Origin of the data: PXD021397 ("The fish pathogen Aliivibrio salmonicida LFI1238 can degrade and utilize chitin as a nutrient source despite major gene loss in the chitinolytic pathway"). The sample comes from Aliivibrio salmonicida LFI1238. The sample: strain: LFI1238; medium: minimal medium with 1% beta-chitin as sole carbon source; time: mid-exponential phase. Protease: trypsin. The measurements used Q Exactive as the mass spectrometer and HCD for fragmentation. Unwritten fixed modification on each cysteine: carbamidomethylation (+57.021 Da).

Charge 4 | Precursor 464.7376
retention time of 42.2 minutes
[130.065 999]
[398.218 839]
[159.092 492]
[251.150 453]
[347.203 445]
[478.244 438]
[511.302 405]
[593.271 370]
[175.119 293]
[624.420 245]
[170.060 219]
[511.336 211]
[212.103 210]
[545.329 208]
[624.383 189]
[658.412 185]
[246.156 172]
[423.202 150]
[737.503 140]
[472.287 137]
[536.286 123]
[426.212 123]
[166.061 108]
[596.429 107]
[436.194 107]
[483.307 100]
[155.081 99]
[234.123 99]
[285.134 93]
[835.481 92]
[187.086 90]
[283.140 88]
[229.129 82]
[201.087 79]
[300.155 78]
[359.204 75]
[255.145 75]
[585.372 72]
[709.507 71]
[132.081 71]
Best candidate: IHFIIPGGAGGGWDMTAR
Reliability: 0.99
Theoretical neutral mass: 1854.9199 Da; Error: +0.7 ppm; Intensity explained: 56%; Bonds covered: 10 of 17; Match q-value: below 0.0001; Protein's organism: Aliivibrio salmonicida; Observed mass: 1854.921 Da; Order not shown by the fragments: I1-H2, P6-G8, A9-W13
Marked peaks: [(398.218, "b3"), (159.092, "imm. W"), (251.150, "b2"), (347.203, "y3"), (478.244, "y4"), (511.302, "b4"), (593.271, "y5"), (175.119, "y1"), (212.103, "internal PGG"), (624.383, "b5"), (246.156, "y2"), (483.307, "a4"), (155.081, "internal PG"), (285.134, "internal HF"), (835.481, "b8"), (283.140, "internal PGGA"), (229.129, "y2-NH3")]
Another precursor seems to contribute: RVVVGLLLGEVIK (3+), giving b5 511.336, y5 545.329, b6 624.420, y6 658.412, b7 737.503